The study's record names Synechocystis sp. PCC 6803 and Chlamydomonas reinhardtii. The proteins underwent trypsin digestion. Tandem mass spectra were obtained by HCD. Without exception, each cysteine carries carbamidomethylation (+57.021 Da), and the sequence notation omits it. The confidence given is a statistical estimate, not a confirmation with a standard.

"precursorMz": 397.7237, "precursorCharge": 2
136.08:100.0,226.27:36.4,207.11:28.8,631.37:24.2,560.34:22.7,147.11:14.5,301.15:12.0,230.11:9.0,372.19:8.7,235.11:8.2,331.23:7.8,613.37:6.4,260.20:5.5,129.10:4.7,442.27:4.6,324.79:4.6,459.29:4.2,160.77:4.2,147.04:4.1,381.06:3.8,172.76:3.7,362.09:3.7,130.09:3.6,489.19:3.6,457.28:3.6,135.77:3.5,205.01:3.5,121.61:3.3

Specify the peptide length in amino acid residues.
The peptide has 7 residues.

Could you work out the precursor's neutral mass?
The neutral mass is 793.433 Da, from (m/z − 1.00728) × 2.

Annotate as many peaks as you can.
{"147.11": "y1", "260.20": "y2", "331.23": "y3", "459.29": "y4", "560.34": "y5", "631.37": "y6", "235.11": "b2", "129.10": "y1-H2O", "130.09": "y1-NH3", "442.27": "y4-NH3", "613.37": "y6-H2O", "207.11": "a2", "230.11": "internal-TQ", "301.15": "internal-ATQ", "372.19": "internal-ATQA", "136.08": "imm. Y"}

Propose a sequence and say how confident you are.
YATQALK
Conf.: very strong
Next best: -

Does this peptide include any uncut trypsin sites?
No missed sites.